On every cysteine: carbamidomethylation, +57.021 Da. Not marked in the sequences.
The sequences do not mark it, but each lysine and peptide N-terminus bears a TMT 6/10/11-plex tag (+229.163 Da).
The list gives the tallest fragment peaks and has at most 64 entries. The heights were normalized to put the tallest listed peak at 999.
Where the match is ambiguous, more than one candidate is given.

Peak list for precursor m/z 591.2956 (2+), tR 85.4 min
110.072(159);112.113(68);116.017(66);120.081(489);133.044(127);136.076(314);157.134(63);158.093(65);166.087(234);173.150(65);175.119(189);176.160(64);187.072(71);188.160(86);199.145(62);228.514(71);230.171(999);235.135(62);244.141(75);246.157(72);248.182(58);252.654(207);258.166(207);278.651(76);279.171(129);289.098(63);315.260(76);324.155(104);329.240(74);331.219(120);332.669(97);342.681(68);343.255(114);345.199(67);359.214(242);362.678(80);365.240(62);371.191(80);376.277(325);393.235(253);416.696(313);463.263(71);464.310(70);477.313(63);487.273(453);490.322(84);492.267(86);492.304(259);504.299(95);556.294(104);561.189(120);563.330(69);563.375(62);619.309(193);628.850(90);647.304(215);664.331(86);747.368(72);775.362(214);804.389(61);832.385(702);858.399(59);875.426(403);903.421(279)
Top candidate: EQCQGALF [very strong]
Modifications: only the fixed ones; Chemical formula: C48[13C]4H81N12[15N]O16S; Monoisotopic mass: 1180.5749 Da; Precursor error: +1.4 ppm; Cleavages seen: 7 of 7; Neutral mass: 1180.577 Da; Residues whose order the peaks leave open: none
Marked peaks: 120.081 F immonium, 133.044 C(cam) immonium, 166.087 y1+, 230.171 intact tag, 279.171 y2+, 331.219 a1+, 359.214 b1+, 487.273 b2+, 619.309 a3+, 647.304 b3+, 747.368 a4+, 775.362 b4+, 804.389 a5+, 832.385 b5+, 875.426 a6+, 903.421 b6+

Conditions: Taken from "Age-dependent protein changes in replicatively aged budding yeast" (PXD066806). Sample from Saccharomyces cerevisiae. The sample: strain: BY4743 (diploid); material: isolated nuclei. Digest: trypsin. What were the spectra measured on? Q Exactive.